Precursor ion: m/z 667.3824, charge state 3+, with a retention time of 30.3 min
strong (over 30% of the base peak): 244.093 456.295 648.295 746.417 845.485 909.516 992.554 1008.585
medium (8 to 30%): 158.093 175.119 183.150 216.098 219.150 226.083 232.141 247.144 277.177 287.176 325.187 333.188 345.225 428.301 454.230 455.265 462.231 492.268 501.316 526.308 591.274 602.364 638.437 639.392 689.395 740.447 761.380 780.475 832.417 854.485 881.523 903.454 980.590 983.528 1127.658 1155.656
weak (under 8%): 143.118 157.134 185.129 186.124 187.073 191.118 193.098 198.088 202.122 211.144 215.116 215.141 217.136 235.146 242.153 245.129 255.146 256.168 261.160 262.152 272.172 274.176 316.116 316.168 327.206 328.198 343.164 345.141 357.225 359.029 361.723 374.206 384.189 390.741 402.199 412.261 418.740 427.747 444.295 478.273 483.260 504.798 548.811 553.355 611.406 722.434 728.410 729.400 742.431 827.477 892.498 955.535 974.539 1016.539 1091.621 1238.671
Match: RLSVPINEVFVGSTGVIGR (very strong)
Mods: none; Calculated mass: 1999.1215 Da; Bond coverage: 15 of 18; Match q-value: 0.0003; Protein: Arginine biosynthesis bifunctional protein ArgJ (argJ, A0A0K2GBD1); Precursor neutral mass: 1999.125 Da; Stretches of unproven order: R1-S3, I6-N7
Interpreted peaks: 175.119 = y1 | 232.141 = y2 | 345.225 = y3 | 444.295 = y4 | 501.316 = y5 | 602.364 = y6 | 689.395 = y7 | 746.417 = y8 | 845.485 = y9 | 992.554 = y10 | 1091.621 = y11 | 357.225 = b3 | 456.295 = b4 | 277.177 = b5^2 | 780.475 = b7 | 390.741 = b7^2 | 909.516 = b8 | 455.265 = b8^2 | 1008.585 = b9 | 504.798 = b9^2 | 1155.656 = b10 | 158.093 = y1-NH3 | 215.116 = y2-NH3 | 328.198 = y3-NH3 | 728.410 = y8-H2O | 827.477 = y9-H2O | 974.539 = y10-H2O | 892.498 = b8-NH3 | 428.301 = a4 | 881.523 = a8 | 980.590 = a9 | 1127.658 = a10 | 183.150 = internal-PI-CO | 211.144 = internal-PI | 216.098 = internal-NE-CO | 219.150 = internal-VF-CO | 226.083 = internal-NE-H2O | 244.093 = internal-NE | 247.144 = internal-VF | 325.187 = internal-PIN | 343.164 = internal-NEV | 454.230 = internal-PINE

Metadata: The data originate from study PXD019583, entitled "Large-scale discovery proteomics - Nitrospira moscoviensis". The sample material stems from Nitrospira moscoviensis. Experimental condition: strain: M-1; genome: NZ_CP011801.1; material: cells; medium: NOB mineral salts medium with nitrite; setting: membrane bioreactor, steady state; extract: membrane protein fraction (DDM solubilised). Enzyme used for proteolysis: trypsin. Which instrument? Q Exactive.